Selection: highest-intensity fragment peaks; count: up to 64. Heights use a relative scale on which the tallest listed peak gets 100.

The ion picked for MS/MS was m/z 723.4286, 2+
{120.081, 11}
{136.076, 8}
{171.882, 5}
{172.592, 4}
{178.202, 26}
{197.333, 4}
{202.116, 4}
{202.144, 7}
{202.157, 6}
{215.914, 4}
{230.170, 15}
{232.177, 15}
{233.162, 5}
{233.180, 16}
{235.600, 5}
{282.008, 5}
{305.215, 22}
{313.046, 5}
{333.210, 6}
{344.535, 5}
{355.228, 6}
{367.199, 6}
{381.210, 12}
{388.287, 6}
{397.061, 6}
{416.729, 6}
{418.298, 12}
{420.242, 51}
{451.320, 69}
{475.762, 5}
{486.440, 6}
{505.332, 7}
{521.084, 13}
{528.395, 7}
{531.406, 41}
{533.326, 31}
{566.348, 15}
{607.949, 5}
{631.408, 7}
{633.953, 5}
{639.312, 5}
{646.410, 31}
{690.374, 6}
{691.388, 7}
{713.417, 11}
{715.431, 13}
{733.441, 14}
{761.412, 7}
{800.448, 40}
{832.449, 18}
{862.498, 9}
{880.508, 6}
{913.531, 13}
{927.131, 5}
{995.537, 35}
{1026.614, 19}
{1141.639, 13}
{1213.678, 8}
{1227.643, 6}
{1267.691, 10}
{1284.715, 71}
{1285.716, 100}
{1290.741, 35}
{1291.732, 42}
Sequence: [+304.2071]-DILSFDK[+304.2071]
Reliability: 0.99
Other possibilities: none
Modified residues: a TMTpro tag on the N-terminus and a TMTpro tag on K7; Elemental formula: C54[13C]14H110N10[15N]4O19; Monoisotopic mass: 1444.8423 Da; Precursor error: +0.3 ppm; Share of listed intensity explained: 39%; Taxon: Mus musculus; Residues whose order the peaks leave open: none
Annotated peaks:
| m/z | ion |
|---|---|
| 451.320 | y1 |
| 566.348 | y2 |
| 713.417 | y3 |
| 800.448 | y4 |
| 913.531 | y5 |
| 1026.614 | y6 |
| 420.242 | b1 |
| 533.326 | b2 |
| 646.410 | b3 |
| 733.441 | b4 |
| 880.508 | b5 |
| 995.537 | b6 |
| 715.431 | b4-H2O |
| 862.498 | b5-H2O |
| 505.332 | a2 |
| 120.081 | immonium F |
| 305.215 | whole tag |

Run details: Organism: Mus musculus. Sample details: strain: 3T3-L1; material: preadipocytes; method: TMTpro labelling, no fractionation. The digestion used trypsin. Fragmentation method: HCD.